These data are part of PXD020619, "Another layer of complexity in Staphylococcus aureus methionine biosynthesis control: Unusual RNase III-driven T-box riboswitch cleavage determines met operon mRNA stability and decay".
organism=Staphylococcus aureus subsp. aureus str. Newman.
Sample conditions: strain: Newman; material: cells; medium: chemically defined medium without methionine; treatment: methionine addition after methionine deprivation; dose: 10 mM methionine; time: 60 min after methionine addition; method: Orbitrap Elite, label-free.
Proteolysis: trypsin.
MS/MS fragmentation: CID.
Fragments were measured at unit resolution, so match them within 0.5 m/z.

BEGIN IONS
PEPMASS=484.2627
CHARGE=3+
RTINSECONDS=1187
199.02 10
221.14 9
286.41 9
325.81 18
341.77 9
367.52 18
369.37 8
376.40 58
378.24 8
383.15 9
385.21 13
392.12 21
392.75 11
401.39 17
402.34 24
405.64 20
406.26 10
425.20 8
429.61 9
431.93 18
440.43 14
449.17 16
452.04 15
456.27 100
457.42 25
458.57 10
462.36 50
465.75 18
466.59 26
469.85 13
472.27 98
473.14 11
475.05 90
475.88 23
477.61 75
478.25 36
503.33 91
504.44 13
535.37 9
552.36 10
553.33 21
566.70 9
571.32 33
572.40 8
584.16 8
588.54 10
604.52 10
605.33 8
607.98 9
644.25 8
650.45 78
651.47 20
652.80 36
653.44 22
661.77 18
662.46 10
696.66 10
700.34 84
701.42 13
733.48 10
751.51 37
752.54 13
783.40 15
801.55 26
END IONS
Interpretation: (+57.02)-RGGGVSETFTVRK
Confidence in the match: uncertain, 50%
Other candidates: something else, uncertain, 50%
Identified fragments:
b6++: 286.41
y10-H2O+++: 369.37
y6++: 376.40
b4: 385.21
b8++: 401.39
y3: 402.34
b9++: 475.05
p-H2O+++: 478.25
y4: 503.33
y4 13C: 504.44
b6-H2O or y10-H2O++: 553.33
b6: 571.32
b6 13C: 572.40
y5: 650.45
y5 13C: 651.47
b12++: 652.80
b7: 700.34
b7 13C: 701.42
y6: 751.51
y6 13C: 752.54
b8-H2O: 783.40